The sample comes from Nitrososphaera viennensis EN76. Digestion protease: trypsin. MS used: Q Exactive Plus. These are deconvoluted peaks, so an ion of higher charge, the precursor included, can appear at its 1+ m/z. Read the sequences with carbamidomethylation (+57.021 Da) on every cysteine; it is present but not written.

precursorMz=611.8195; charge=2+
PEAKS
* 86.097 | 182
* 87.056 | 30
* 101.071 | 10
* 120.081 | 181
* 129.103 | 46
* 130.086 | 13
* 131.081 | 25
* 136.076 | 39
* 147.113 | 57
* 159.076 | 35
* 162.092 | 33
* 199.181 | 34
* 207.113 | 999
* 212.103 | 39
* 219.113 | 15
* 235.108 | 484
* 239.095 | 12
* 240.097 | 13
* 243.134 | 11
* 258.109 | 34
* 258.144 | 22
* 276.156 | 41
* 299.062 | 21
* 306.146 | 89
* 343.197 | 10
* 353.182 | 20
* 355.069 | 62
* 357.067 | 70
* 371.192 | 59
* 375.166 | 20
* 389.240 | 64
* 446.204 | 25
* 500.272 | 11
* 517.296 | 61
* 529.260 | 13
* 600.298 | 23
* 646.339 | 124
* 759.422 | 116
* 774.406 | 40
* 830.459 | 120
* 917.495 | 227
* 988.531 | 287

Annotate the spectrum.
imm(L/I): 86.097
imm(Q): 101.071
imm(F): 120.081
y1-18: 129.103
y1-17: 130.086
internal AS-28: 131.081
y1: 147.113
internal AS: 159.076
a2: 207.113
internal FA: 219.113
b2: 235.108
internal EQ-18: 240.097
internal IE: 243.134
internal EQ: 258.109
y2-18: 258.144
y2: 276.156
b3: 306.146
internal ASAI: 343.197
internal IEQ-18: 353.182
internal IEQ: 371.192
b4-18: 375.166
y3: 389.240
b5-18: 446.204
y4-17: 500.272
y4: 517.296
y5: 646.339
y6: 759.422
y7: 830.459
y8: 917.495
y9: 988.531

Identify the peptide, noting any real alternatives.
SFASAIEQIEK
Assignment confidence: 0.99